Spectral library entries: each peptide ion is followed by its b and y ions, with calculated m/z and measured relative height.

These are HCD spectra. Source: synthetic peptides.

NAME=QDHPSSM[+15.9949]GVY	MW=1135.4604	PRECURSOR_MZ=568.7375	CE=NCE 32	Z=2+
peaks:
182.08; 910 (y1),
244.09; 60 (b2),
281.15; 70 (y2),
326.64; 20 (b6^2+),
381.15; 270 (b3),
400.16; 140 (b7^2+),
428.67; 250 (b8^2+),
478.20; 50 (b4),
565.24; 60 (b5),
652.27; 140 (b6),
756.32; 30 (y7),
799.30; 260 (b7),
856.33; 1000 (b8),
955.39; 230 (b9)

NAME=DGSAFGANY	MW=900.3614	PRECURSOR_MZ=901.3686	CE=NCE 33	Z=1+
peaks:
173.06; 200 (b2),
182.08; 309 (y1),
260.09; 1000 (b3),
296.12; 873 (y2),
331.12; 746 (b4),
478.19; 436 (b5),
535.21; 273 (b6),
571.25; 309 (y5),
606.25; 218 (b7)

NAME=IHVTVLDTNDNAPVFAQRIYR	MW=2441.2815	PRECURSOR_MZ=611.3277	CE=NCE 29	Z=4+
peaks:
175.12; 30 (y1),
251.15; 140 (b2),
350.22; 90 (b3),
383.89; 120 (y9^3+),
403.74; 20 (y6^2+),
407.57; 10 (y10^3+),
440.25; 20 (b8^2+),
451.27; 60 (y3),
477.27; 100 (y7^2+),
526.80; 70 (y8^2+),
550.33; 170 (b5),
554.79; 30 (b10^2+),
555.62; 10 (y14^3+),
575.33; 1000 (y9^2+),
610.85; 310 (y10^2+),
647.33; 30 (b12^2+),
663.42; 120 (b6),
667.87; 350 (y11^2+),
725.38; 340 (y12^2+),
778.45; 130 (b7),
782.40; 190 (y13^2+),
832.93; 60 (y14^2+),
879.49; 30 (b8),
890.44; 50 (y15^2+),
953.53; 20 (y7),
1108.56; 20 (b10)

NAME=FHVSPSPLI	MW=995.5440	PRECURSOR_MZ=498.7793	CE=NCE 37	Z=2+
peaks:
132.10; 310 (y1),
245.19; 70 (y2),
284.65; 30 (b5^2+),
285.13; 1000 (b2),
328.16; 30 (b6^2+),
342.24; 90 (y3),
376.69; 40 (b7^2+),
384.20; 810 (b3),
471.24; 560 (b4),
568.29; 40 (b5),
655.32; 650 (b6),
865.46; 40 (b8)